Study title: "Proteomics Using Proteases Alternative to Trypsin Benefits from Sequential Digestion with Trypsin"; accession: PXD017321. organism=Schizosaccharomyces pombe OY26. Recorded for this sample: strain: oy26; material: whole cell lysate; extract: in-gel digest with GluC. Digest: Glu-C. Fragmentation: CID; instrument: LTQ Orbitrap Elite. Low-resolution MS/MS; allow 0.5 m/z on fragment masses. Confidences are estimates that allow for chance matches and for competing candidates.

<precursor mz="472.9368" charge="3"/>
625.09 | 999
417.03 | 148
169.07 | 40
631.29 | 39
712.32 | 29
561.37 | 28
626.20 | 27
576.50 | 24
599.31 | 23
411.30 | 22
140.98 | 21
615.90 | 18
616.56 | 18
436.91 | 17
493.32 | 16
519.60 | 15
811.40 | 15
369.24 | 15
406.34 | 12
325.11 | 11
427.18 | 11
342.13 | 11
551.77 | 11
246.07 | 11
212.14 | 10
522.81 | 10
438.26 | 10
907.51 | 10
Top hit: [Delta:H(2)C(2)]-AAPNLLVLTRHGE
Match confidence: 0.85
PTMs: an acetaldehyde adduct on the N-terminus; Calculated monoisotopic mass: 1415.7885 Da; Mass error: +0.1 ppm; Backbone bonds with an ion: 5 of 12; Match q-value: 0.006; From protein: Phosphoglycerate mutase (gpm1, P36623); Organism: Schizosaccharomyces pombe; Observed mass: 1415.789 Da
Labelled peaks: a2 at 140.98; b2 at 169.07; y11^3 at 417.03; y10^2 at 576.50; y5 at 599.31; y11^2 at 625.09; y6 at 712.32; y7 at 811.40